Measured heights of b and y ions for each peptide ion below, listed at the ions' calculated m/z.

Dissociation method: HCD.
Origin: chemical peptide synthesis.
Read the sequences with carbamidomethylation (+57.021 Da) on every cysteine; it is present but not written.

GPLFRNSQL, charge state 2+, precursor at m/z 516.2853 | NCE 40
mz[132.102] = 18 <y1>
mz[155.081] = 100 <b2>
mz[260.160] = 2 <y2>
mz[268.166] = 15 <b3>
mz[386.709] = 2 <b7++>
mz[415.234] = 2 <b4>
mz[461.235] = 1 <y4>
mz[571.335] = 11 <b5>
mz[617.337] = 23 <y5>
mz[685.378] = 11 <b6>
mz[764.405] = 87 <y6>
mz[772.410] = 14 <b7>
mz[877.489] = 58 <y7>
mz[900.469] = 14 <b8>

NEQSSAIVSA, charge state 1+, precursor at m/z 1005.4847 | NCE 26
mz[244.093] = 28 <b2>
mz[372.151] = 51 <b3>
mz[459.183] = 24 <b4>
mz[617.253] = 88 <b6>
mz[730.337] = 100 <b7>
mz[829.405] = 62 <b8>
mz[916.437] = 24 <b9>

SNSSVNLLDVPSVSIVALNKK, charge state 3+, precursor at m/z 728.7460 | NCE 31
mz[147.113] = 5 <y1>
mz[202.082] = 44 <b2>
mz[275.208] = 5 <y2>
mz[289.114] = 13 <b3>
mz[336.724] = 1 <y6++>
mz[376.146] = 5 <b4>
mz[389.251] = 10 <y3>
mz[436.782] = 3 <y8++>
mz[475.215] = 3 <b5>
mz[486.316] = 3 <y9++>
mz[502.335] = 10 <y4>
mz[529.832] = 2 <y10++>
mz[573.372] = 21 <y5>
mz[578.358] = 75 <y11++>
mz[589.258] = 2 <b6>
mz[627.893] = 13 <y12++>
mz[672.440] = 27 <y6>
mz[685.406] = 7 <y13++>
mz[702.342] = 6 <b7>
mz[741.948] = 16 <y14++>
mz[785.524] = 9 <y7>
mz[815.426] = 2 <b8>
mz[855.512] = 9 <y16++>
mz[872.556] = 28 <y8>
mz[930.453] = 4 <b9>
mz[948.562] = 3 <y18++>
mz[971.625] = 7 <y9>
mz[992.078] = 3 <y19++>
mz[1029.521] = 2 <b10>
mz[1058.657] = 13 <y10>
mz[1155.710] = 100 <y11>
mz[1254.778] = 7 <y12>
mz[1369.805] = 16 <y13>
mz[1482.889] = 7 <y14>

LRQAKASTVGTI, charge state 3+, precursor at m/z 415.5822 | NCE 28
mz[132.102] = 100 <y1>
mz[233.150] = 26 <y2>
mz[270.192] = 6 <b2>
mz[290.171] = 2 <y3>
mz[299.195] = 5 <b5++>
mz[334.714] = 11 <b6++>
mz[378.230] = 6 <b7++>
mz[389.239] = 2 <y4>
mz[398.251] = 5 <b3>
mz[428.754] = 26 <b8++>
mz[469.288] = 42 <b4>
mz[478.288] = 18 <b9++>
mz[490.287] = 6 <y5>
mz[506.799] = 13 <b10++>
mz[557.322] = 8 <b11++>
mz[566.328] = 1 <y11++>
mz[597.383] = 12 <b5>
mz[668.420] = 5 <b6>
mz[755.452] = 6 <b7>
mz[856.500] = 2 <b8>

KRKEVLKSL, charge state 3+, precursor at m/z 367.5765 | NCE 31
mz[132.102] = 85 <y1>
mz[219.134] = 62 <y2>
mz[271.674] = 8 <b4++>
mz[285.203] = 38 <b2>
mz[321.208] = 31 <b5++>
mz[347.229] = 38 <y3>
mz[377.750] = 46 <b6++>
mz[413.298] = 15 <b3>
mz[441.798] = 100 <b7++>
mz[460.313] = 46 <y4>
mz[485.314] = 54 <b8++>
mz[486.814] = 23 <y8++>
mz[542.341] = 23 <b4>
mz[559.381] = 8 <y5>
mz[641.409] = 31 <b5>
mz[754.493] = 92 <b6>

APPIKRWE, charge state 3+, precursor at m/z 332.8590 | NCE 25
mz[169.097] = 6 <b2>
mz[366.214] = 4 <y5++>
mz[414.740] = 100 <y6++>
mz[463.266] = 45 <y7++>
mz[490.241] = 3 <y3>
mz[618.336] = 31 <y4>
mz[731.420] = 17 <y5>
mz[828.473] = 12 <y6>

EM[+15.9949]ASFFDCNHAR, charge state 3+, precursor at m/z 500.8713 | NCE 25
mz[175.119] = 3 <y1>
mz[246.156] = 5 <y2>
mz[277.085] = 6 <b2>
mz[329.148] = 10 <y5++>
mz[383.215] = 4 <y3>
mz[386.661] = 15 <y6++>
mz[460.196] = 61 <y7++>
mz[497.258] = 4 <y4>
mz[533.730] = 60 <y8++>
mz[577.246] = 69 <y9++>
mz[582.223] = 2 <b5>
mz[612.764] = 100 <y10++>
mz[657.289] = 8 <y5>
mz[686.282] = 3 <y11++>
mz[772.315] = 19 <y6>
mz[919.384] = 14 <y7>
mz[1066.452] = 2 <y8>

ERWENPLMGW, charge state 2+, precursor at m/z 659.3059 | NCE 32
mz[205.097] = 57 <y1>
mz[262.119] = 85 <y2>
mz[286.151] = 4 <b2>
mz[358.162] = 6 <b5++>
mz[393.159] = 18 <y3>
mz[406.688] = 18 <b6++>
mz[463.230] = 4 <b7++>
mz[601.273] = 17 <b4>
mz[603.296] = 10 <y5>
mz[715.316] = 100 <b5>
mz[812.369] = 6 <b6>
mz[925.453] = 68 <b7>
mz[1056.493] = 63 <b8>
mz[1113.515] = 31 <b9>

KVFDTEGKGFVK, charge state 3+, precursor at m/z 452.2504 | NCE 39
mz[147.113] = 96 <y1>
mz[228.171] = 17 <b2>
mz[246.181] = 42 <y2>
mz[318.197] = 12 <y6++>
mz[375.239] = 17 <b3>
mz[393.250] = 12 <y3>
mz[433.243] = 21 <y8++>
mz[450.271] = 100 <y4>
mz[481.751] = 8 <b9++>
mz[490.266] = 25 <b4>
mz[490.756] = 12 <y9++>
mz[555.285] = 8 <b10++>
mz[564.290] = 8 <y10++>
mz[578.366] = 21 <y5>
mz[591.314] = 8 <b5>
mz[635.388] = 87 <y6>
mz[720.356] = 8 <b6>
mz[764.430] = 33 <y7>
mz[777.378] = 8 <b7>
mz[865.478] = 42 <y8>
mz[962.494] = 12 <b9>
mz[980.505] = 50 <y9>
mz[1127.573] = 8 <y10>

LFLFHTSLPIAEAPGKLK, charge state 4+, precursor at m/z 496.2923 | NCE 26
mz[147.113] = 6 <y1>
mz[260.197] = 3 <y2>
mz[261.160] = 28 <b2>
mz[271.687] = 44 <y5++>
mz[307.205] = 15 <y6++>
mz[341.878] = 11 <y10+++>
mz[371.727] = 2 <y7++>
mz[374.244] = 1 <b3>
mz[407.245] = 13 <y8++>
mz[423.729] = 3 <b7++>
mz[445.313] = 7 <y4>
mz[480.271] = 7 <b8++>
mz[487.952] = 8 <y14+++>
mz[512.313] = 32 <y10++>
mz[528.797] = 32 <b9++>
mz[536.975] = 10 <y15+++>
mz[542.366] = 100 <y5>
mz[568.856] = 1 <y11++>
mz[574.670] = 39 <y16+++>
mz[585.340] = 12 <b10++>
mz[612.372] = 5 <y12++>
mz[613.403] = 30 <y6>
mz[620.858] = 10 <b11++>
mz[623.693] = 36 <y17+++>
mz[658.371] = 2 <b5>
mz[662.895] = 6 <y13++>
mz[685.379] = 5 <b12++>
mz[731.425] = 9 <y14++>
mz[742.446] = 25 <y7>
mz[804.959] = 3 <y15++>
mz[813.483] = 38 <y8>
mz[846.451] = 15 <b7>
mz[926.567] = 4 <y9>
mz[959.535] = 18 <b8>
mz[1023.620] = 3 <y10>
mz[1056.588] = 5 <b9>
mz[1169.672] = 3 <b10>
mz[1240.709] = 1 <b11>

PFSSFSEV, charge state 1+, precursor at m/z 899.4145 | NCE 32
mz[118.086] = 2 <y1>
mz[245.128] = 100 <b2>
mz[247.129] = 5 <y2>
mz[332.160] = 99 <b3>
mz[334.161] = 11 <y3>
mz[419.193] = 51 <b4>
mz[481.229] = 4 <y4>
mz[566.261] = 21 <b5>
mz[568.261] = 2 <y5>
mz[653.293] = 16 <b6>
mz[655.293] = 3 <y6>
mz[782.336] = 16 <b7>
mz[802.362] = 3 <y7>

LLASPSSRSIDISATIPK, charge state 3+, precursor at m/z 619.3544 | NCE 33
mz[147.113] = 7 <y1>
mz[227.175] = 43 <b2>
mz[244.166] = 100 <y2>
mz[298.213] = 9 <b3>
mz[357.250] = 6 <y3>
mz[385.245] = 2 <b4>
mz[458.297] = 1 <y4>
mz[564.306] = 2 <b11++>
mz[616.366] = 4 <y6>
mz[687.883] = 2 <y13++>
mz[729.451] = 5 <y7>
mz[736.409] = 26 <y14++>
mz[779.925] = 17 <y15++>
mz[806.949] = 5 <b16++>
mz[815.444] = 61 <y16++>
mz[844.477] = 2 <y8>
mz[871.986] = 10 <y17++>
mz[1127.605] = 2 <b11>
mz[1471.812] = 1 <y14>
mz[1499.806] = 3 <b15>

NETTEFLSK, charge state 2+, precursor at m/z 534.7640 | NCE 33
mz[147.113] = 24 <y1>
mz[234.145] = 75 <y2>
mz[244.093] = 46 <b2>
mz[345.140] = 6 <b3>
mz[347.229] = 35 <y3>
mz[362.697] = 1 <y6++>
mz[413.221] = 1 <y7++>
mz[494.297] = 53 <y4>
mz[623.340] = 36 <y5>
mz[724.388] = 62 <y6>
mz[825.435] = 100 <y7>
mz[954.478] = 8 <y8>

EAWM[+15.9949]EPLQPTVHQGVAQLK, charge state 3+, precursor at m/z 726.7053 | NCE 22
mz[201.087] = 2 <b2>
mz[387.166] = 5 <b3>
mz[440.754] = 2 <y8++>
mz[534.202] = 5 <b4>
mz[589.338] = 40 <y11++>
mz[615.382] = 2 <y6>
mz[653.367] = 5 <y12++>
mz[663.244] = 8 <b5>
mz[709.909] = 3 <y13++>
mz[743.441] = 1 <y7>
mz[758.436] = 100 <y14++>
mz[822.957] = 34 <y15++>
mz[873.381] = 1 <b7>
mz[880.500] = 3 <y8>
mz[896.475] = 20 <y16++>
mz[989.514] = 3 <y17++>
mz[1001.440] = 3 <b8>
mz[1177.669] = 7 <y11>